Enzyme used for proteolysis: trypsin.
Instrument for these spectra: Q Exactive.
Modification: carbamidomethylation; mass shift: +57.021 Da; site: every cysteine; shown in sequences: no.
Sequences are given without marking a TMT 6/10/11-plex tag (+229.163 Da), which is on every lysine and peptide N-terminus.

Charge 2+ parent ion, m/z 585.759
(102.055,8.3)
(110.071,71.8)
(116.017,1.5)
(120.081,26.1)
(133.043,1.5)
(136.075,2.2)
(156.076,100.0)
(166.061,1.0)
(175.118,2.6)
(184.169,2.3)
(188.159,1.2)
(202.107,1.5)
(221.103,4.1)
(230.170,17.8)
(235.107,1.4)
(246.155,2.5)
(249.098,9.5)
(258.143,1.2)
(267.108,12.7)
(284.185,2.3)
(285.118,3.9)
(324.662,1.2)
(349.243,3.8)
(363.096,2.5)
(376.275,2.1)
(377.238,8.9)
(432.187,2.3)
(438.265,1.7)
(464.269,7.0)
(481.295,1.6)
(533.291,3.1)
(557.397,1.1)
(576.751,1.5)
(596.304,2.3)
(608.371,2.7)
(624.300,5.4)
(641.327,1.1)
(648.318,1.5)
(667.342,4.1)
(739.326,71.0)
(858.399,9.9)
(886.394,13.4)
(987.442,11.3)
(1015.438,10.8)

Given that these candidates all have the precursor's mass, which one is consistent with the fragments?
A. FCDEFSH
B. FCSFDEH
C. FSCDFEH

Option C. b and y ions matched in the spectrum: 3 for A, 6 for B and 9 for C.

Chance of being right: 98%
Assignments:
- y1 +H, 156.076
- y2 +E, 285.118
- y3 +F, 432.187
- b1 +F, 377.238
- b2 +S, 464.269
- b3 +C, 624.300
- b4 +D, 739.326
- b5 +F, 886.394
- b6 +E, 1015.438
- y2-H2O, 267.108
- a1, 349.243
- a3, 596.304
- a5, 858.399
- a6, 987.442
- prec-H2O(2+), 576.751
- internal SCD, 363.096
- Imm-E, 102.055
- Imm-H, 110.071
- Imm-F, 120.081
- Imm-C(cam), 133.043
- cleaved tag, 230.170